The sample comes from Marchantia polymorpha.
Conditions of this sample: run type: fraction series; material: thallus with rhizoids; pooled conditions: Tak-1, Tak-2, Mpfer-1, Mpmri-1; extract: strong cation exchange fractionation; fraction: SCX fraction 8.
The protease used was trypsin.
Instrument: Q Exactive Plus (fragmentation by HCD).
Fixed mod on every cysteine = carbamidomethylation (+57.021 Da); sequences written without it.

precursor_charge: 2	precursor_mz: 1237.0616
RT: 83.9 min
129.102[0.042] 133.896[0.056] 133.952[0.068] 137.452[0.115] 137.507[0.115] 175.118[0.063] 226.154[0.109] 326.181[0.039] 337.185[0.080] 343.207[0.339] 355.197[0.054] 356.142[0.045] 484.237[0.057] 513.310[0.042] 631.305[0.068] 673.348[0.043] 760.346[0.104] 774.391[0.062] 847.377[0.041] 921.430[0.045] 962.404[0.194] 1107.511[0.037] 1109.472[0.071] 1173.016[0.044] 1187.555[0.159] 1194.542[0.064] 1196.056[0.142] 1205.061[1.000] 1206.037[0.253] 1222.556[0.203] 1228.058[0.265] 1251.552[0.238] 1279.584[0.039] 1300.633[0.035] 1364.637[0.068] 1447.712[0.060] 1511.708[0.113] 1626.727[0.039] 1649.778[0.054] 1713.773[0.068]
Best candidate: KPEEFESDFIGSWM[Oxidation]TCGIPAR [0.99]
Theoretical neutral mass: 2472.1090 Da
Error: -0.1 ppm
Bonds covered: 18 of 20
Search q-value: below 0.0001
Protein match: carbonic anhydrase (AXG93_1865s1160, A0A176WG83)
Peak annotations: y1 +R 175.118, y3 +PA 343.207, y5 +GI 513.310, y6 +C 673.348, y7 +T 774.391, y8 +M[Oxidation] 921.430, y9 +W 1107.511, y10 +S 1194.542, y11 +G 1251.552, y12 +I 1364.637, y13 +F 1511.708, y14 +D 1626.727, y15 +S 1713.773, y20^2 1173.016, b2 +KP 226.154, b3 +E 355.197, b4 +E 484.237, b5 +F 631.305, b6 +E 760.346, b7 +S 847.377, b8 +D 962.404, b9 +F 1109.472, b10 +I 1222.556, b11 +G 1279.584, y3-NH3 326.181, y11-CH4SO 1187.555, y12-CH4SO 1300.633, y13-CH4SO 1447.712, b3-H2O 337.185, p-CH4SO^2 1205.061, p-H2O^2 1228.058, int(PEE) 356.142